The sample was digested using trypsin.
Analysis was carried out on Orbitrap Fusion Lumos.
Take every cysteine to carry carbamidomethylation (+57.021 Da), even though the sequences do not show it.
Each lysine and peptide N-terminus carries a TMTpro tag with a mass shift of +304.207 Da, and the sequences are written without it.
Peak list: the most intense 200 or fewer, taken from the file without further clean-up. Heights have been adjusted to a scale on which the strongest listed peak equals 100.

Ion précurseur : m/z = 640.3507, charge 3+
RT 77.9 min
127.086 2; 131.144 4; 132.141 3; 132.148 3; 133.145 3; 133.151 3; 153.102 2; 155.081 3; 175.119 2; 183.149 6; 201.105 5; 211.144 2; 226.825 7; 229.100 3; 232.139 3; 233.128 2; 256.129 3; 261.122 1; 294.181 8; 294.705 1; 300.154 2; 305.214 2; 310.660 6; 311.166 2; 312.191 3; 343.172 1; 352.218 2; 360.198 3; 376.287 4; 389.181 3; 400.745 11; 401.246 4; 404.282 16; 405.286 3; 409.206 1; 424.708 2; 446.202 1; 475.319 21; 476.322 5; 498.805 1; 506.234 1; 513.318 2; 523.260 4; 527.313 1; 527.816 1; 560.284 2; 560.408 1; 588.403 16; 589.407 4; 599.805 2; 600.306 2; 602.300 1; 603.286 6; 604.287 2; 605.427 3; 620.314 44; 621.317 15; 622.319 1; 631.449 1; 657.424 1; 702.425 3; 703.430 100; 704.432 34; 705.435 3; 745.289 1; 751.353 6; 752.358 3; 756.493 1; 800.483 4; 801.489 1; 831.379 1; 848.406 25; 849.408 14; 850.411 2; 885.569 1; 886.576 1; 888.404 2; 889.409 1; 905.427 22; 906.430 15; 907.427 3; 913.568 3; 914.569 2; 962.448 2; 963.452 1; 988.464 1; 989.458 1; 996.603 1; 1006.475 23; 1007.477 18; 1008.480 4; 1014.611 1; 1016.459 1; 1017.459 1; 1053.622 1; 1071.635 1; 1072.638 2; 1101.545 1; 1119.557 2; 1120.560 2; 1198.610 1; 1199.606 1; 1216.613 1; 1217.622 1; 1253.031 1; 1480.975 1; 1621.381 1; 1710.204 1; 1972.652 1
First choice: VALDPLTGPMPYQGR
Estimated confidence: near certain
PTMs: only the fixed ones
Formula: C80[13C]7H140N20[15N]2O24S
Calculated mass: 1918.0307 Da
Error: -0.2 ppm
Observed mass: 1918.030 Da
Order not shown by the fragments: none
Explained peaks: 175.119 -> y1, 232.139 -> y2, 360.198 -> y3, 523.260 -> y4, 620.314 -> y5, 310.660 -> y5++, 751.353 -> y6, 848.406 -> y7, 424.708 -> y7++, 905.427 -> y8, 1006.475 -> y9, 1119.557 -> y10, 560.284 -> y10++, 1216.613 -> y11, 404.282 -> b1, 475.319 -> b2, 588.403 -> b3, 703.430 -> b4, 800.483 -> b5, 913.568 -> b6, 1014.611 -> b7, 1071.635 -> b8, 343.172 -> y3-NH3, 506.234 -> y4-NH3, 603.286 -> y5-NH3, 831.379 -> y7-NH3, 888.404 -> y8-NH3, 988.464 -> y9-H2O, 989.458 -> y9-NH3, 1101.545 -> y10-H2O, 1198.610 -> y11-H2O, 599.805 -> y11-H2O++, 996.603 -> b7-H2O, 1053.622 -> b8-H2O, 376.287 -> a1, 560.408 -> a3, 885.569 -> a6, 127.086 -> int(GP-CO), 155.081 -> int(GP), 183.149 -> int(PL-CO), 201.105 -> int(PM-CO), 211.144 -> int(PL), 229.100 -> int(PM), 233.128 -> int(PY-CO), 256.129 -> int(TGP), 261.122 -> int(PY), 294.181 -> int(PLT-H2O), 300.154 -> int(ALD), 312.191 -> int(PLT), 389.181 -> int(PYQ), 446.202 -> int(PYQG), 305.214 -> intact tag, 131.144 -> reporter ion, 132.141 -> reporter ion, 132.148 -> reporter ion, 133.145 -> reporter ion, 133.151 -> reporter ion, 405.286 -> b1 13C, 476.322 -> b2 13C, 589.407 -> b3 13C, 600.306 -> y11-H2O++ 13C, 604.287 -> y5-NH3 13C, 621.317 -> y5 13C, 622.319 -> y5 13C2, 704.432 -> b4 13C, 705.435 -> b4 13C2, 752.358 -> y6 13C, 801.489 -> b5 13C, 849.408 -> y7 13C, 850.411 -> y7 13C2, 886.576 -> a6 13C, 889.409 -> y8-NH3 13C, 906.430 -> y8 13C, 907.427 -> y8 13C2, 914.569 -> b6 13C, 1007.477 -> y9 13C, 1008.480 -> y9 13C2, 1072.638 -> b8 13C, 1120.560 -> y10 13C, 1199.606 -> y11-H2O 13C, 1217.622 -> y11 13C